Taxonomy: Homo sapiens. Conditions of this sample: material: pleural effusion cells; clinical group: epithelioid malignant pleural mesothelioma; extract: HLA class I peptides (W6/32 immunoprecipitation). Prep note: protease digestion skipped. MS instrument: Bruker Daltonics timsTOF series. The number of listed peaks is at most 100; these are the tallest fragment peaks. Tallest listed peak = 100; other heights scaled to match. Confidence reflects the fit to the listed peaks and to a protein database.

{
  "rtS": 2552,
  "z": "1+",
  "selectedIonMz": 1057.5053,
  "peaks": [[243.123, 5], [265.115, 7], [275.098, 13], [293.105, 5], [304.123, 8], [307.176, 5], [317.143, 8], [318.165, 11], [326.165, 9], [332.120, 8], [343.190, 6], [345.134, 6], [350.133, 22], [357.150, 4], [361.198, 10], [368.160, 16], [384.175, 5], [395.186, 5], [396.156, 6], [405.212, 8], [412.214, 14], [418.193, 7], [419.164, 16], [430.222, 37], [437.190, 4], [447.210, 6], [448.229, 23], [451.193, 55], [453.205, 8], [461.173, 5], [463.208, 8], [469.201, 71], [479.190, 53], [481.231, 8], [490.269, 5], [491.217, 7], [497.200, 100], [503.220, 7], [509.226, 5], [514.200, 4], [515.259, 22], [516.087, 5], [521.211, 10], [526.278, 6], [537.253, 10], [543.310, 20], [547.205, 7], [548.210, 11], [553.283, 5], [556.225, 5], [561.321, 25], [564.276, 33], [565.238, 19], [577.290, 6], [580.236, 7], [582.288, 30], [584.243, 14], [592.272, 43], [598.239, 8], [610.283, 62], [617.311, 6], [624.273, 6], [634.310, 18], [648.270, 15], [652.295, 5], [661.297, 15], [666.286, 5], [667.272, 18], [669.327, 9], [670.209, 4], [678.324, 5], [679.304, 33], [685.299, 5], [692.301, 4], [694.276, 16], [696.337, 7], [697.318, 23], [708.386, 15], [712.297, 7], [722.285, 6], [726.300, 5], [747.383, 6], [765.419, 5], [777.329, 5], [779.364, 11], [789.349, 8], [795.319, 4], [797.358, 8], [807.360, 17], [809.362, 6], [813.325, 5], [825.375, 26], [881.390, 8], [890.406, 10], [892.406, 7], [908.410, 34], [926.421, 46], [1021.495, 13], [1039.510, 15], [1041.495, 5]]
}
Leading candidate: EYGFISQTL
Estimated confidence: very strong
Modified residues: none | Theoretical neutral mass: 1056.5128 Da | Mass error: -14.0 ppm | Share of listed intensity explained: 54% | Cleavages seen: 7 of 8 | Organism: Homo sapiens | Neutral mass: 1056.498 Da | Residues the ladder does not order: E1-Y2
What each peak is: 265.115 [a2] | 293.105 [b2] | 317.143 [int. SQT] | 343.190 [y3-H2O] | 350.133 [b3] | 361.198 [y3] | 368.160 [int. YGF] | 405.212 [int. GFIS] | 430.222 [y4-H2O] | 448.229 [y4] | 469.201 [a4] | 479.190 [b4-H2O] | 497.200 [b4] | 543.310 [y5-H2O] | 561.321 [y5] | 582.288 [a5] | 592.272 [b5-H2O] | 610.283 [b5] | 669.327 [a6] | 679.304 [b6-H2O] | 697.318 [b6] | 708.386 [y6] | 765.419 [y7] | 807.360 [b7-H2O] | 825.375 [b7] | 908.410 [b8-H2O] | 926.421 [b8] | 1039.510 [prec-H2O]